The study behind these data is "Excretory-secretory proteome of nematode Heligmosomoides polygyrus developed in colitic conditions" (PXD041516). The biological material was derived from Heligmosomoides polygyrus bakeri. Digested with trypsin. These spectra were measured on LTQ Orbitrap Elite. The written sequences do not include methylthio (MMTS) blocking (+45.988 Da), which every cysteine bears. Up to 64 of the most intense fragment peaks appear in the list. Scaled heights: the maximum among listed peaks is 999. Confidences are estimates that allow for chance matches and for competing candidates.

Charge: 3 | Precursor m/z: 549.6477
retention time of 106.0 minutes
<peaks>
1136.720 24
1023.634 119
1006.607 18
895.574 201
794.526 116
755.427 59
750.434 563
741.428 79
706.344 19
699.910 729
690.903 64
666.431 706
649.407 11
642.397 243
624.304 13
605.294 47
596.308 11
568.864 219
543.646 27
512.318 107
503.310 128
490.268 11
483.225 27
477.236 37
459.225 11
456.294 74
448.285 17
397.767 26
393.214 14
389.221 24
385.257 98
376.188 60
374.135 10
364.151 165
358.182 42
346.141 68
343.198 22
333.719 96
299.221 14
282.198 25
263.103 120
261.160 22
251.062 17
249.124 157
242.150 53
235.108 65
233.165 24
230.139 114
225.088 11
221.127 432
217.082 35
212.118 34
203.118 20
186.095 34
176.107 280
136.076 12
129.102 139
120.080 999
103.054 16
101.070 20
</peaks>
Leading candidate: FTDFLQTKPLAPIR (prob. 0.99)
Mass error: +1.3 ppm; Cleavages seen: 10 of 13; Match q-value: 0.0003
Matched peaks: 101.07 (Imm-Q), 120.08 (Imm-F), 217.08 (int. TD), 221.13 (a2), 233.17 (int. FL-28), 235.11 (int. DF-28), 242.15 (int. LQ), 249.12 (b2), 261.16 (int. FL), 263.10 (int. DF), 333.72 (y6^2+), 343.20 (int. LQT), 346.14 (b3-18), 364.15 (b3), 376.19 (int. DFL), 385.26 (y3), 389.22 (int. FLQ), 397.77 (y7^2+), 456.29 (y4), 477.24 (int. TDFL), 490.27 (int. FLQT), 503.31 (y9-18^2+), 512.32 (y9^2+), 543.65 (precursor-18^3+), 568.86 (y10^2+), 596.31 (a5), 624.30 (b5), 642.40 (y11^2+), 649.41 (y6-17), 666.43 (y6), 690.90 (y12-18^2+), 699.91 (y12^2+), 741.43 (y13-18^2+), 750.43 (y13^2+), 794.53 (y7), 895.57 (y8), 1006.61 (y9-17), 1023.63 (y9), 1136.72 (y10)